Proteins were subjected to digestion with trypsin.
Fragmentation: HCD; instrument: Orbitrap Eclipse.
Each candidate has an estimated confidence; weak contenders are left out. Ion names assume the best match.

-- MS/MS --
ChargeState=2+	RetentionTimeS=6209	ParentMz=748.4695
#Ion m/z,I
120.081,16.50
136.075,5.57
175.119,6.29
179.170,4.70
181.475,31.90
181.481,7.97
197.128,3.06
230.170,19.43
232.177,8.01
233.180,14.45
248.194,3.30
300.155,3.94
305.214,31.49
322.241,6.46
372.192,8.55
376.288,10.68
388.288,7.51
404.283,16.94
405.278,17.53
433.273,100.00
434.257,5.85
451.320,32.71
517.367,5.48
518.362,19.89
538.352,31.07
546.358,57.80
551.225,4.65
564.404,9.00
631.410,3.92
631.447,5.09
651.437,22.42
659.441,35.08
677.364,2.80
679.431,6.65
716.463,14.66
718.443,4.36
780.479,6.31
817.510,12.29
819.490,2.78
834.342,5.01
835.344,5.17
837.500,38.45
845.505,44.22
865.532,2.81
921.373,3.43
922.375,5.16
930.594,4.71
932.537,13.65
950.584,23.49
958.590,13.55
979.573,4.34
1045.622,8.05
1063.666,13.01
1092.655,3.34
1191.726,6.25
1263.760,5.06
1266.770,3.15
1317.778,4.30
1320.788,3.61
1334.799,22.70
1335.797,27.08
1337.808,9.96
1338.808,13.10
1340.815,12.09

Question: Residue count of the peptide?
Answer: 8 residues in total.

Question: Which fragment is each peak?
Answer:
  300.155 internal-IGE
  305.214 tag ion
  405.278 a1
  433.273 b1
  451.320 y1
  518.362 a2
  538.352 y2
  546.358 b2
  631.447 a3
  651.437 y3
  659.441 b3
  716.463 b4
  780.479 y4
  817.510 a5
  819.490 y5-H2O
  837.500 y5
  845.505 b5
  930.594 a6
  950.584 y6
  958.590 b6
  1045.622 b7
  1063.666 y7

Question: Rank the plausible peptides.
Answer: (+304.21)-QIIGEISK(+304.21) (85%); (+304.21)-QLLGEISK(+304.21) (15%)
The sequence fits with Ile and with Leu.